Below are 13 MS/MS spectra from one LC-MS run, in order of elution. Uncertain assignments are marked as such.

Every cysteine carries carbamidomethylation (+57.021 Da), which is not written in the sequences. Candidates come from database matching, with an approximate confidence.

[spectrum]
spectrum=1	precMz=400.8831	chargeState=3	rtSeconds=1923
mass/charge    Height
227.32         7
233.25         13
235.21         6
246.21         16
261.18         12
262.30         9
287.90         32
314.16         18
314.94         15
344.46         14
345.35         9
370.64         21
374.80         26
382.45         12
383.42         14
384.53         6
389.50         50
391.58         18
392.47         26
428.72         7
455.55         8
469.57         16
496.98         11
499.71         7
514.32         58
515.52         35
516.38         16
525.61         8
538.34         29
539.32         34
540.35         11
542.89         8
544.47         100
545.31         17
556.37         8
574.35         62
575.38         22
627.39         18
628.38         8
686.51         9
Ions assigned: y2 +AR = 246.21, y5 +NN(deam)V = 574.35, y5++ = 287.90, y6++ +L = 344.46, b4 = 514.32, b5 +L = 627.39, b5++ = 314.16, b7++ +NN(deam) = 428.72, y5 isotope = 575.38, b5 isotope = 628.38
Sequences that fit:
1. REDLLNN(deam)VAR: uncertain, 40%
2. REDLLN(deam)NVAR: outside chance, 15%
3. anything else: uncertain, 45%

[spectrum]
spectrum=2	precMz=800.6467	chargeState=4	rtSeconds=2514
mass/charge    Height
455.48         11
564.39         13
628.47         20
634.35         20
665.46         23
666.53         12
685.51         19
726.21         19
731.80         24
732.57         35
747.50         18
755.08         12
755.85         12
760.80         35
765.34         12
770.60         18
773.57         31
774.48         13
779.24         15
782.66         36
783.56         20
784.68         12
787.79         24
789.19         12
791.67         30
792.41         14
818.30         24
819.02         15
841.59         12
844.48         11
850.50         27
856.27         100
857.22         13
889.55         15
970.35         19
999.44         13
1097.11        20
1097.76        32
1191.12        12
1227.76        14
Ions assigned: y5 = 564.39, y6 +T = 665.46, y8 +SH = 889.55, y15++ = 841.59, y18++ +DSN = 999.44, y20++ +PV = 1097.76, y24+++ = 856.27, y27+++ +DNI = 970.35, b5 = 634.35, b6 +I = 747.50, y6 isotope = 666.53
Sequences that fit:
1. YKDNIIATSPVDSNHQ(deam)QATLLSHTSSSQR: outside chance, 25%
2. YKDNIIATSPVDSNHQQ(deam)ATLLSHTSSSQR: outside chance, 25%
3. YKDNIIATSPVDSN(deam)HQQATLLSHTSSSQR: outside chance, 15%
4. YKDNIIATSPVDSNHQQATLLSHTSSSQR via the M+1 peak: outside chance, 15%
5. anything else: outside chance, 20%

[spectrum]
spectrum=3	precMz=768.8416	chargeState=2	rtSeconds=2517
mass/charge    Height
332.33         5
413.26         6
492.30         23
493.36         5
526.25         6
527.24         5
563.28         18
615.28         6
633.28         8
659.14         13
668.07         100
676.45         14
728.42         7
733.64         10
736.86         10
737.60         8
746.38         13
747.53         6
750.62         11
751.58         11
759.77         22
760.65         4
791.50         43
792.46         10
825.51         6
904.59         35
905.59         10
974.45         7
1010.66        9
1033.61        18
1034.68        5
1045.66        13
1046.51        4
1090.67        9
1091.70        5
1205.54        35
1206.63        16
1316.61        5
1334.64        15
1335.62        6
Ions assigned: y4 = 492.30, y5 +A = 563.28, y6 +L = 676.45, y7 +D = 791.50, y8 +I = 904.59, y9 +E = 1033.61, y10 +G = 1090.67, y11 +N(deam) = 1205.54, y12 +E = 1334.64, y12++ = 668.07, y13++ +M = 733.64, b3 +AME = 332.33, b6 +N(deam)GE = 633.28, b7 +I = 746.38, b9 +DL = 974.45, b10 +A = 1045.66, y12-H2O = 1316.61, b6-H2O = 615.28, b7-H2O = 728.42, p-H2O++ = 759.77, y4 isotope = 493.36, b7 isotope = 747.53, y7 isotope = 792.46, y8 isotope = 905.59, y9 isotope = 1034.68, b10 isotope = 1046.51, y10 isotope = 1091.70, y11 isotope = 1206.63, y12 isotope = 1335.62
Sequences that fit:
1. AMEN(deam)GEIDLASEEK: secure, 98%
Chemical formula: C62H101N15O28S | Protein: Oxysterol-binding protein-related protein 1 (Osbpl1a, Q91XL9)

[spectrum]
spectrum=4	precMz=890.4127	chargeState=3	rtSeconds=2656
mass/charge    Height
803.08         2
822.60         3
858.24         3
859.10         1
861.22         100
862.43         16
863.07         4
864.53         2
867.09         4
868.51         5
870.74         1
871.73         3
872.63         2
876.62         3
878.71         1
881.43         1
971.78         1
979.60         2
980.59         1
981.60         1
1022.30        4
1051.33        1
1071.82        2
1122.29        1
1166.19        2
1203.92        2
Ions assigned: y14++ = 822.60, y15++ +A = 858.24
Sequences that fit:
1. FDYTVTN(deam)LAGGPKPHSHYDTEYR: uncertain, 55%
2. anything else: uncertain, 45%

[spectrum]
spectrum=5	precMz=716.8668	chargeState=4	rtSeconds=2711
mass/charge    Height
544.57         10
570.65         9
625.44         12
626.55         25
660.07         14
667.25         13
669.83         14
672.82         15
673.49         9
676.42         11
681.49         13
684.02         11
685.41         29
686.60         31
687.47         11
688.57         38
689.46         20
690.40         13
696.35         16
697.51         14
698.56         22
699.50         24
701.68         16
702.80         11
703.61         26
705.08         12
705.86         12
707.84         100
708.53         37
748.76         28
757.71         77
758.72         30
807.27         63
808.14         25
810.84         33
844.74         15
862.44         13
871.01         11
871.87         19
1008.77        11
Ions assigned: y5 = 696.35, y12++ = 757.71, y13++ +V = 807.27, y14++ +Q = 871.01, y17++ +SST = 1008.77, y20+++ +HLY = 810.84, b6 = 685.41, b11++ = 626.55
Sequences that fit:
1. LGYTHLYSSTQVSVRPLQHTQYER via the M+1 peak: outside chance, 15%
2. LGYTHLYSSTQVSVRPLQ(deam)HTQYER: outside chance, 10%
3. LGYTHLYSSTQ(deam)VSVRPLQHTQYER: outside chance, 10%
4. LGYTHLYSSTQVSVRPLQHTQ(deam)YER: outside chance, 5%
5. anything else: uncertain, 60%

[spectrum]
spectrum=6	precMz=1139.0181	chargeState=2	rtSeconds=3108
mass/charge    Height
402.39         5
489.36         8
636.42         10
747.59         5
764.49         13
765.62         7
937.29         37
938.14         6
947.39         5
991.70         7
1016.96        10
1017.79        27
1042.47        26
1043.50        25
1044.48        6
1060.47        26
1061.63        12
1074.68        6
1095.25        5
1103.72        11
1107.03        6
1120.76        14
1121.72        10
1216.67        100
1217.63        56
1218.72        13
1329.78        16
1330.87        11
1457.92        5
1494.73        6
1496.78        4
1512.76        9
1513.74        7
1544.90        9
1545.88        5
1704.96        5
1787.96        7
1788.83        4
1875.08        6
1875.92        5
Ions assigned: y4 = 402.39, y5 +S = 489.36, y6 +F = 636.42, y7 +Q = 764.49, y9 +NI = 991.70, y10 +Q(deam) = 1120.76, y17++ = 937.29, y18++ +C = 1017.79, y19++ +N = 1074.68, b8 = 947.39, b9 +L = 1060.47, b13 = 1513.74, b15 +QF = 1788.83, b16 +S = 1875.92, y7-NH3 = 747.59, b9-H2O = 1042.47, b13-NH3 = 1496.78, y7 isotope = 765.62, b9 isotope = 1061.63, y10 isotope = 1121.72
Sequences that fit:
1. ENCPACSQLPQ(deam)NIQFSPSAK: uncertain, 40%
2. ENCPACSQLPQNIQFSPSAK via the M+1 peak: outside chance, 35%
3. ENCPACSQLPQN(deam)IQFSPSAK: outside chance, 10%
4. EN(deam)CPACSQLPQNIQFSPSAK: outside chance, 10%
Protein: NEDD8-activating enzyme E1 catalytic subunit (Uba3, Q8C878)

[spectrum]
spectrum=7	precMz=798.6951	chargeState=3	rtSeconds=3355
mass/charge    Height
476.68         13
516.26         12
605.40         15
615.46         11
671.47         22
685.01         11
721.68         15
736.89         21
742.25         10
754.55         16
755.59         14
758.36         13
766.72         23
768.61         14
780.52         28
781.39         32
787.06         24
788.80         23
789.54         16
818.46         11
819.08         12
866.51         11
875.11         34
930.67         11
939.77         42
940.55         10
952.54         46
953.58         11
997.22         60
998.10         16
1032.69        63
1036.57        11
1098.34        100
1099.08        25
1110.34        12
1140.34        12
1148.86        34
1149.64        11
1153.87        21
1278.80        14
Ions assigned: y5 = 605.40, y6 +H = 742.25, y8 +PI = 952.54, y10++ +NY = 615.46, y12++ +DQ = 736.89, y13++ +Y = 818.46, y14++ +L = 875.11, y15++ +E = 939.77, y16++ +D = 997.22, y17++ +A = 1032.69, y18++ +M = 1098.34, y19++ +T = 1148.86, b5 = 516.26, b7 +EL = 758.36, b9 +YD = 1036.57, b12++ +QNY = 721.68, b19++ = 1110.34, y8 isotope = 953.58
Sequences that fit:
1. PTMADELYDQNYPIHSVEDR via the M+1 peak: probable, 90%
Chemical formula: C103H153N27O37S

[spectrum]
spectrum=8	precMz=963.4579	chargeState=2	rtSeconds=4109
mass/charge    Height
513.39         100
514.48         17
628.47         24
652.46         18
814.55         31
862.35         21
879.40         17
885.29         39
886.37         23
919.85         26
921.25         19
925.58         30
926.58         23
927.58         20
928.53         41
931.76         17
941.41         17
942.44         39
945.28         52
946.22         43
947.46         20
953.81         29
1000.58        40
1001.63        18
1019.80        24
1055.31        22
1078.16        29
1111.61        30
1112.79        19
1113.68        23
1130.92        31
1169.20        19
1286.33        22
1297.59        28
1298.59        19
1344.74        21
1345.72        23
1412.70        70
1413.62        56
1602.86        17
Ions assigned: y4 = 513.39, y5 +D = 628.47, y6 +W = 814.55, y7 +W = 1000.58, y8 +L = 1113.68, y10 +AC = 1344.74, b7 = 652.46, b9 +CL = 925.58, b10 +W = 1111.61, b11 +W = 1297.59, b12 +D = 1412.70, y4 isotope = 514.48, y7 isotope = 1001.63, b10 isotope = 1112.79, b11 isotope = 1298.59, b12 isotope = 1413.62
Sequences that fit:
1. GHEGSIACLWWDPIQR via the M+1 peak: probable, 90%
Chemical formula: C86H125N25O24S | Protein: WD repeat and FYVE domain-containing protein 1 (Wdfy1, E9Q4P1)

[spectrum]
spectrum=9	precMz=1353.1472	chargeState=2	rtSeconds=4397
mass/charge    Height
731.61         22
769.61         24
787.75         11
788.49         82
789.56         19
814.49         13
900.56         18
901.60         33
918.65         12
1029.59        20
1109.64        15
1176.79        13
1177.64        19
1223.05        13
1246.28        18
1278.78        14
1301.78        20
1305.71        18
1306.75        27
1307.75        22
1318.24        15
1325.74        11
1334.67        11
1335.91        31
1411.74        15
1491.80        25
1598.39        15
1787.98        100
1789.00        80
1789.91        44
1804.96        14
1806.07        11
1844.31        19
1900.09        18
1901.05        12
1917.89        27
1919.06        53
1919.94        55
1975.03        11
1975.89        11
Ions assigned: y6 = 731.61, y7 +G = 788.49, y8 +I = 901.60, y9 +Q = 1029.59, y10 +F = 1176.79, y11 +E = 1305.71, y12 +W = 1491.80, y15 +PAQ = 1787.98, y16 +M = 1919.06, y19++ +AEV = 1109.64, y22++ +GTN(deam) = 1246.28, b9 = 918.65, b16 = 1804.96, b17 +I = 1917.89, b18 +G = 1975.03, b8-H2O = 769.61, b9-H2O = 900.56, b17-H2O = 1900.09, y7 isotope = 789.56, y15 isotope = 1789.00, b16 isotope = 1806.07, b17-H2O isotope = 1901.05, y16 isotope = 1919.94, b18 isotope = 1975.89
Sequences that fit:
1. ITGTN(deam)AEVMPAQWEFQIGPCEGIR: favoured, 80%
2. anything else: outside chance, 20%

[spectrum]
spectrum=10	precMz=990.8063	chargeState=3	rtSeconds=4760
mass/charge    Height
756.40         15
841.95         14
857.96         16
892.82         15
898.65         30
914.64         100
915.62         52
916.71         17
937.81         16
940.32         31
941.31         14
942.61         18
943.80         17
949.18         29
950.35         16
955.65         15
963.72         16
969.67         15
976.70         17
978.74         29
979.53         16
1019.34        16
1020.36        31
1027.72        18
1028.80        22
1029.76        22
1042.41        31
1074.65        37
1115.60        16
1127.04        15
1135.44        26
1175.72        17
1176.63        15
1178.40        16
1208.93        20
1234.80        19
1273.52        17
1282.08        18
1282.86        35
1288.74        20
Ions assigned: y9 = 914.64, y10 +C = 1074.65, y11 +T = 1175.72, y12 +L = 1288.74, y19++ = 1042.41, y22++ +FM(ox)W = 1282.86, b13++ = 841.95, b15++ +LT = 949.18, b19++ = 1178.40, b20++ +L = 1234.80, b15-H2O++ = 940.32, b14++ or y23+++ = 898.65, y9 isotope = 915.62, y11 isotope = 1176.63
Sequences that fit:
1. NYEFM(ox)WN(deam)PHLGYILTCPSNLGTGLR: uncertain, 55%
2. N(deam)YEFM(ox)WNPHLGYILTCPSNLGTGLR: outside chance, 15%
3. NYEFM(ox)WNPHLGYILTCPSNLGTGLR via the M+1 peak: outside chance, 5%
4. anything else: outside chance, 25%

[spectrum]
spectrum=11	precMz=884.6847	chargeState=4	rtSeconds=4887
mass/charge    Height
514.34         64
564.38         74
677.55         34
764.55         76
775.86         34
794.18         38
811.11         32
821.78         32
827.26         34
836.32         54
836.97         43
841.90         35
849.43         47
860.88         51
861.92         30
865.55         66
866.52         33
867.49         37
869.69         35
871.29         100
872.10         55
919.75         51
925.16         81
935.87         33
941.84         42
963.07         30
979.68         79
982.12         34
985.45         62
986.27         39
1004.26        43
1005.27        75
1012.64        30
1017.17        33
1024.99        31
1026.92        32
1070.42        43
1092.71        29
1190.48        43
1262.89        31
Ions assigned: y4 = 564.38, y5 +L = 677.55, y6 +S = 764.55, y7 +T = 865.55, y8 +F = 1012.64, y17++ = 860.88, b23++ = 1190.48, y31-H2O+++ = 1092.71, y7 isotope = 866.52
Sequences that fit:
1. KLADQCTGLQGFLVFHSFGGGTGSGFTSLLM(ox)ER via the M+1 peak: uncertain, 55%
2. anything else: uncertain, 45%

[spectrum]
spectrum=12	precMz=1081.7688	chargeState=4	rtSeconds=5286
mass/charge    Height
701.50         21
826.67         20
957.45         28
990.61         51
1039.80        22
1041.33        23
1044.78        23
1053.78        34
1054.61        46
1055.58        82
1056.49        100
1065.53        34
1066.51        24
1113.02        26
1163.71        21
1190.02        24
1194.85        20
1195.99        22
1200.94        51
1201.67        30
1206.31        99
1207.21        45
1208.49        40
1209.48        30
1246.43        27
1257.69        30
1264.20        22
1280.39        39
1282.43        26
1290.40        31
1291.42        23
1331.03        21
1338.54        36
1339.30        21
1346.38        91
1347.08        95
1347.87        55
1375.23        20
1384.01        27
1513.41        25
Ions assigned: y6 = 701.50, y9 +TEL = 1044.78, b8 = 1054.61, b10 +PG = 1208.49, b14++ = 826.67, b18++ = 1055.58, b19++ +D = 1113.02, b21++ +GE = 1206.31, b23++ +PA = 1290.40, b24++ +P = 1338.54, b10 isotope = 1209.48
Sequences that fit:
1. RLDQEPWEPGGQEEEEAEDGEPAPAYLGQATELITQALR via the M+1 peak: favoured, 80%
2. anything else: outside chance, 20%

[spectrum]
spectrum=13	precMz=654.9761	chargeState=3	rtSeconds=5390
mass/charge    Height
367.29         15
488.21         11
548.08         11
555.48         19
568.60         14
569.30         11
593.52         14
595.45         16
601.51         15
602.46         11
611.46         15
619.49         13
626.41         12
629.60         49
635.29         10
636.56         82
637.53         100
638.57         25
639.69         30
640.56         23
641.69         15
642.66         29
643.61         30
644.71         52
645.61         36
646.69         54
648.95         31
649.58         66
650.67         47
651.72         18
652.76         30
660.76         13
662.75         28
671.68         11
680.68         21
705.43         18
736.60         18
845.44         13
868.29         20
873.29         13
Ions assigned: none made
Sequences that fit: unknown

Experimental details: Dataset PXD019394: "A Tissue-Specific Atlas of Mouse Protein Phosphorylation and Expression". The origin of the sample is Mus musculus. Sample details: run type: fraction series; material: brain; extract: whole proteome, in-gel tryptic digest; fraction: 8. The digest was prepared with trypsin. Instrument: LTQ Orbitrap; fragmentation: CID. MS2 resolution: low (0.5 m/z tolerance).